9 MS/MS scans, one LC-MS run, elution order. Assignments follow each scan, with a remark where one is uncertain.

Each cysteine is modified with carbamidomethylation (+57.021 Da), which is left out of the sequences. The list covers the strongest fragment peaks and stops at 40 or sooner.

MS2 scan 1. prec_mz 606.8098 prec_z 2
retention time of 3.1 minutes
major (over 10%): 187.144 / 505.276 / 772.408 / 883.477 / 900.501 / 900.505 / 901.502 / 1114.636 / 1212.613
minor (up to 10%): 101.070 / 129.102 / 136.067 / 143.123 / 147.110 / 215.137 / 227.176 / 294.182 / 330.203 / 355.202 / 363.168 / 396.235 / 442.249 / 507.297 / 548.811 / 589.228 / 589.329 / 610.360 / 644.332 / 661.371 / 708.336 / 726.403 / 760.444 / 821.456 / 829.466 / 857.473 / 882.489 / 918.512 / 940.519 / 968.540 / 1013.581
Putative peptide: TLAS(+79.97)VRPNFK
Estimated confidence: 0.98
Theoretical neutral mass: 1211.6064 Da
Residues the ladder does not order: T1-L2, A3-S4, P7-N8
Peak assignments: 147.11 is y1 | 294.18 is y2 | 505.28 is y4 | 661.37 is y5 | 760.44 is y6 | 215.14 is b2 | 708.34 is b6 | 129.10 is y1-H2O | 829.47 is y7-H3PO4 | 900.51 is y8-H3PO4 | 1013.58 is y9-H3PO4 | 507.30 is y9-H3PO4^2 | 355.20 is b4-H3PO4 | 610.36 is b6-H3PO4 | 821.46 is b8-H3PO4 | 968.54 is b9-H3PO4 | 187.14 is a2 | 1212.61 is p | 901.50 is y8-H3PO4 isotope

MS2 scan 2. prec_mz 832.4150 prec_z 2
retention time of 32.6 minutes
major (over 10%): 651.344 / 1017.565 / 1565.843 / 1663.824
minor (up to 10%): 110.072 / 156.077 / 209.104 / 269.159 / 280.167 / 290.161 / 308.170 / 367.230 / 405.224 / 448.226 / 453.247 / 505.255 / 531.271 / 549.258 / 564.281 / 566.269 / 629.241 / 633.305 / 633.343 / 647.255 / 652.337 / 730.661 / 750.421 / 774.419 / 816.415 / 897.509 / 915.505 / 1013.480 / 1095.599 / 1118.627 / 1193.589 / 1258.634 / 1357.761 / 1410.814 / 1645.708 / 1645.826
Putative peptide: HAVS(+79.97)ATPGLVPTPSLH
Estimated confidence: 0.95
Theoretical neutral mass: 1662.8131 Da
Residues the ladder does not order: H1-A2, S4-A5, P7-L9, P11-T12, P13-S14
Peak assignments: 156.08 is y1 | 269.16 is y2 | 453.25 is y4 | 651.34 is y6 | 750.42 is y7 | 1017.57 is y10 | 1118.63 is y11 | 209.10 is b2 | 308.17 is b3 | 647.26 is b6 | 1013.48 is b10 | 633.34 is y6-H2O | 1357.76 is y14-H3PO4 | 290.16 is b3-H2O | 448.23 is b5-H3PO4 | 629.24 is b6-H2O | 915.51 is b10-H3PO4 | 1193.59 is b12-H2O | 1663.82 is p | 110.07 is immonium H

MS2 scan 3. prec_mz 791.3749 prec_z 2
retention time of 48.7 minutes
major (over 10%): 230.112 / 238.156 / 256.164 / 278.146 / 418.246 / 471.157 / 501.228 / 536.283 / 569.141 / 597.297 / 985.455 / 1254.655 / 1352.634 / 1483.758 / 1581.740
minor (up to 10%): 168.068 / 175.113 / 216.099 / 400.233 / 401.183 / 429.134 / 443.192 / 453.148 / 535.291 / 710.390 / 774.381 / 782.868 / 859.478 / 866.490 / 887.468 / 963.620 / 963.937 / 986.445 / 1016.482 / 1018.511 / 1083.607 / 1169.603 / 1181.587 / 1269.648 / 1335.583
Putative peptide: SQVS(+79.97)FSRLPVGNPN
Estimated confidence: 0.80
Runners-up: SQVSFS(+79.97)RLPVGNPN - 0.15
The peaks do not settle the modification site.
Peak assignments (first sequence): 230.11 is y2 | 401.18 is y4 | 597.30 is y6 | 710.39 is y7 | 866.49 is y8 | 216.10 is b2 | 985.46 is b8 | 1181.59 is b10 | 1352.63 is b12 | 1169.60 is y11-H3PO4 | 774.38 is b7-H3PO4 | 887.47 is b8-H3PO4 | 1083.61 is b10-H3PO4 | 1254.66 is b12-H3PO4 | 1335.58 is b12-NH3 | 782.87 is p-NH3^2 | 1581.74 is p

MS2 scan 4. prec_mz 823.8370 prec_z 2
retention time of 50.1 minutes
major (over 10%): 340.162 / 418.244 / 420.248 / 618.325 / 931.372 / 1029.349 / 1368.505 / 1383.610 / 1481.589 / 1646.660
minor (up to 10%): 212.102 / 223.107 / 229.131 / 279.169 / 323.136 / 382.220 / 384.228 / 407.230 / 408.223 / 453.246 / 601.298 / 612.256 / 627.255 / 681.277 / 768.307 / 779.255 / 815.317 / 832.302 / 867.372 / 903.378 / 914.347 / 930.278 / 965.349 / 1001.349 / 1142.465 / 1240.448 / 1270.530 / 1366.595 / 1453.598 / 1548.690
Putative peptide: S(+79.97)YSNM(+15.99)HNVPNQLF
Estimated confidence: 0.45
Runners-up: SYS(+79.97)NM(+15.99)HNVPNQLF - 0.45
The peaks do not settle the modification site.
Peak assignments (first sequence): 279.17 is y2 | 407.23 is y3 | 618.33 is y5 | 930.28 is b7 | 1029.35 is b8 | 1240.45 is b10 | 1368.51 is b11 | 1481.59 is b12 | 601.30 is y5-NH3 | 832.30 is b7-H3PO4 | 931.37 is b8-H3PO4 | 965.35 is b8-CH4SO | 1142.47 is b10-H3PO4 | 1270.53 is b11-H3PO4 | 1383.61 is b12-H3PO4 | 1001.35 is a8 | 1453.60 is a12 | 815.32 is p-NH3^2 | 1646.66 is p | 212.10 is internal PN | 340.16 is internal PNQ | 453.25 is internal PNQL

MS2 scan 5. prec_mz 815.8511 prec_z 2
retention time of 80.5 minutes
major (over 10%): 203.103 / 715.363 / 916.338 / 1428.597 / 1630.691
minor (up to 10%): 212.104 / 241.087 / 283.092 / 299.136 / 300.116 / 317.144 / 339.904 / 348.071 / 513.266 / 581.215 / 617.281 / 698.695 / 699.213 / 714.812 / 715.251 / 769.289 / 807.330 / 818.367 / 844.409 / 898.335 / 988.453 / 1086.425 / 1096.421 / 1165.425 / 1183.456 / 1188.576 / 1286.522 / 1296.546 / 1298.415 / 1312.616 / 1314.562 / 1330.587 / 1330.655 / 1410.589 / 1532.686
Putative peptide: TRSSSS(+79.97)TEPTSLNPS
Estimated confidence: 0.25
Runners-up: TRSSS(+79.97)STEPTSLNPS - 0.20; TRSS(+79.97)SSTEPTSLNPS - 0.20; TRS(+79.97)SSSTEPTSLNPS - 0.20
The peaks do not settle the modification site.
Peak assignments (first sequence): 203.10 is y2 | 317.14 is y3 | 715.36 is y7 | 844.41 is y8 | 1286.52 is y12 | 916.34 is b8 | 1314.56 is b12 | 1428.60 is b13 | 714.81 is b13^2 | 299.14 is y3-H2O | 300.12 is y3-NH3 | 769.29 is b7-H2O | 818.37 is b8-H3PO4 | 898.34 is b8-H2O | 1096.42 is b10-H2O | 1183.46 is b11-H2O | 1296.55 is b12-H2O | 1410.59 is b13-H2O | 807.33 is p-NH3^2 | 1630.69 is p | 212.10 is internal NP | 513.27 is internal PTSLN

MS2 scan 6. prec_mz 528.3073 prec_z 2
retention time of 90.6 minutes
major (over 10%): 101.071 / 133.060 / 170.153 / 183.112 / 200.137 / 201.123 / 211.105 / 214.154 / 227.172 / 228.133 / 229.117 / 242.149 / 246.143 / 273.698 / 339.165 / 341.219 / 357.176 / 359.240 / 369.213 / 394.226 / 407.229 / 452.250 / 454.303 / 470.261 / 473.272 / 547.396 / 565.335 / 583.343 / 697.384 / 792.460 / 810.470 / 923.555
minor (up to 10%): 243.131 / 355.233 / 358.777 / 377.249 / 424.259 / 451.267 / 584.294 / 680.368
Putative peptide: EVQLINIIN
Estimated confidence: 0.99
Theoretical neutral mass: 1054.6023 Da
Residues the ladder does not order: E1-V2
Peak assignments: 133.06 is y1 | 246.14 is y2 | 473.27 is y4 | 229.12 is b2 | 357.18 is b3 | 470.26 is b4 | 583.34 is b5 | 697.38 is b6 | 810.47 is b7 | 923.56 is b8 | 228.13 is y2-H2O | 341.22 is y3-H2O | 211.11 is b2-H2O | 339.17 is b3-H2O | 452.25 is b4-H2O | 565.34 is b5-H2O | 792.46 is b7-H2O | 201.12 is a2 | 214.15 is internal QL-CO | 227.17 is internal LI | 242.15 is internal QL | 355.23 is internal QLI | 454.30 is internal VQLI | 101.07 is immonium Q

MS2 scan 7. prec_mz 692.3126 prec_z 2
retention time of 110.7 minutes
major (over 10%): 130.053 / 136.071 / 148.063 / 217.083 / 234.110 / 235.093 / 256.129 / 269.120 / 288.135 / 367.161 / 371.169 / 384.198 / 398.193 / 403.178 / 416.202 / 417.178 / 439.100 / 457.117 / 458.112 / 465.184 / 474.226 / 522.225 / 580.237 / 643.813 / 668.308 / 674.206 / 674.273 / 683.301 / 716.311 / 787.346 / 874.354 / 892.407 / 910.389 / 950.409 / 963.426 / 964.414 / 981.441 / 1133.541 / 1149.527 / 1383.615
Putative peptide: QGTFYAGGQAPASQ(+0.98)
Estimated confidence: 0.99
Theoretical neutral mass: 1382.6103 Da
Residues the ladder does not order: Q1-F4, G7-Q9, P11-A12
Peak assignments: 148.06 is y1 | 235.09 is y2 | 403.18 is y4 | 474.23 is y5 | 716.31 is y8 | 787.35 is y9 | 950.41 is y10 | 668.31 is b6 | 910.39 is b9 | 981.44 is b10 | 1149.53 is b12 | 217.08 is y2-H2O | 269.12 is b3-H2O | 417.18 is b4-NH3 | 580.24 is b5-NH3 | 892.41 is b9-H2O | 963.43 is b10-H2O | 964.41 is b10-NH3 | 683.30 is p-H2O^2 | 1383.62 is p | 256.13 is internal PAS

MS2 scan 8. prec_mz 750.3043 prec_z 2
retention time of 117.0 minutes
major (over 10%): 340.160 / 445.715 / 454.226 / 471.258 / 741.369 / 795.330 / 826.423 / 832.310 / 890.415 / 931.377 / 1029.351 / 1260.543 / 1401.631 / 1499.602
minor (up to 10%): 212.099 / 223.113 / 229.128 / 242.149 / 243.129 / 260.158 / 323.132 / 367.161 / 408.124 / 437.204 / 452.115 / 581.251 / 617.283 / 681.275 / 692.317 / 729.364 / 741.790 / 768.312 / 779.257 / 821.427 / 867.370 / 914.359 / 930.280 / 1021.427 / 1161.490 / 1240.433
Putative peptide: SYS(+79.97)NM(+15.99)HNVPNQL
Estimated confidence: 0.45
Runners-up: S(+79.97)YSNM(+15.99)HNVPNQL - 0.20
The peaks do not settle the modification site.
Peak assignments (first sequence): 260.16 is y2 | 471.26 is y4 | 821.43 is y7 | 930.28 is b7 | 1029.35 is b8 | 1240.43 is b10 | 242.15 is y2-H2O | 454.23 is y4-NH3 | 832.31 is b7-H3PO4 | 931.38 is b8-H3PO4 | 741.79 is p-NH3^2 | 1499.60 is p | 340.16 is internal PNQ

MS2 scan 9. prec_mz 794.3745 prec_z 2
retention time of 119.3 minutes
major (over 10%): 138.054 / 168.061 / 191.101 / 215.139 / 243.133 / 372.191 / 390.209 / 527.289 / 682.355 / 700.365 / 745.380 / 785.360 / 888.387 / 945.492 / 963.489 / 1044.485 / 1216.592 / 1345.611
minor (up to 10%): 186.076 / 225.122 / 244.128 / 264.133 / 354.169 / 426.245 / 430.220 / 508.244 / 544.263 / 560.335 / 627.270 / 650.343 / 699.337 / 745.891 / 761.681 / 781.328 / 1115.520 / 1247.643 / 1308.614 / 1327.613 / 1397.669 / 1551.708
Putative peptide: ELETARPPS(+79.97)PPAATA
Estimated confidence: 0.99
Theoretical neutral mass: 1586.7342 Da
Residues the ladder does not order: E1-L2, P7-S9, P10-A13, T14-A15
Peak assignments: 191.10 is y2 | 527.29 is y6 | 888.39 is y9 | 1044.49 is y10 | 1115.52 is y11 | 1216.59 is y12 | 1345.61 is y13 | 243.13 is b2 | 544.26 is b5 | 700.37 is b6 | 1397.67 is b13 | 699.34 is b13^2 | 244.13 is y3-H2O | 1247.64 is y13-H3PO4 | 1327.61 is y13-H2O | 225.12 is b2-H2O | 354.17 is b3-H2O | 682.36 is b6-H2O | 390.21 is b7-H2O^2 | 963.49 is b9-H3PO4 | 1308.61 is b12-H2O | 650.34 is b13-H3PO4^2 | 215.14 is a2 | 745.38 is p-H3PO4^2 | 785.36 is p-H2O^2 | 426.25 is internal TARP

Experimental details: Conditions of this sample: organism: Physcomitrella patens. The proteins were cleaved with trypsin. Data acquired on TripleTOF 5600.